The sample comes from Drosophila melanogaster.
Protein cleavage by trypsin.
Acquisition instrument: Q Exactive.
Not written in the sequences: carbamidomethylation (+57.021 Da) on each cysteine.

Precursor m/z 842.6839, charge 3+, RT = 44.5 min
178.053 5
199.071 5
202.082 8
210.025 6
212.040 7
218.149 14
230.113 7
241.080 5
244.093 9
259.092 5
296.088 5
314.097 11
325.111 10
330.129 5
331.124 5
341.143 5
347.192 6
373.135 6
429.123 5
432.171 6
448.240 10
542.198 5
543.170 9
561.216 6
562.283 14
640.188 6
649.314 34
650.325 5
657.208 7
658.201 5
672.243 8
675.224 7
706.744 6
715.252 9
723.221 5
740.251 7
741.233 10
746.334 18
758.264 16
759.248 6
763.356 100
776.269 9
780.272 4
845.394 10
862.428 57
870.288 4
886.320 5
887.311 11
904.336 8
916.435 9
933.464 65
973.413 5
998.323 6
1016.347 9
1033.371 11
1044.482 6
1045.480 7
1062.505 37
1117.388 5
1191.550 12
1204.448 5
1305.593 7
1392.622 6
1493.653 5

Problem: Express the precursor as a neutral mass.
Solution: 2525.030 Da, obtained as 3 × (m/z − 1.00728).

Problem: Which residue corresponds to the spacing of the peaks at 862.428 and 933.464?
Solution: Subtraction gives 71.036, which matches the residue mass of alanine (A) (71.037).

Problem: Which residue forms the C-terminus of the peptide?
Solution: Lysine (K).

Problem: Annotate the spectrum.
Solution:
| m/z | ion |
|---|---|
| 218.15 | y2 |
| 347.19 | y3 |
| 448.24 | y4 |
| 562.28 | y5 |
| 649.31 | y6 |
| 763.36 | y7 |
| 862.43 | y8 |
| 933.46 | y9 |
| 1062.51 | y10 |
| 1191.55 | y11 |
| 1305.59 | y12 |
| 1392.62 | y13 |
| 675.22 | b6 |
| 776.27 | b7 |
| 904.34 | b8 |
| 1033.37 | b9 |
| 746.33 | y7-NH3 |
| 845.39 | y8-NH3 |
| 916.44 | y9-NH3 |
| 1045.48 | y10-NH3 |
| 199.07 | b2-H2O |
| 314.10 | b3-H2O |
| 429.12 | b4-H2O |
| 543.17 | b5-H2O |
| 657.21 | b6-H2O |
| 658.20 | b6-NH3 |
| 758.26 | b7-H2O |
| 759.25 | b7-NH3 |
| 886.32 | b8-H2O |
| 1016.35 | b9-NH3 |
| 1117.39 | b10-NH3 |
| 202.08 | SN internal |
| 230.11 | TQ internal |
| 241.08 | EE-H2O internal |
| 244.09 | NE internal |
| 259.09 | EE internal |
| 330.13 | EEA internal |
| 331.12 | SNE internal |
| 373.14 | NEE internal |
| 432.17 | ETSN internal |

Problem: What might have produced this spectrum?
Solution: {"ESDDNNTQETSNEEAVNSNTEAK": "99%"}

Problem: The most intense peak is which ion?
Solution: The ion y7 accounts for m/z 763.356: the last 7 residues (NSNTEAK), charge 1+.

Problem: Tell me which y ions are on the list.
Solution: y2, y3, y4, y5, y6, y7, y8, y9, y10, y11, y12 and y13.

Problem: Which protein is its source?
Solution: LD38910p (Dmel\CG8441, Q7K1V1), residues 200 to 222.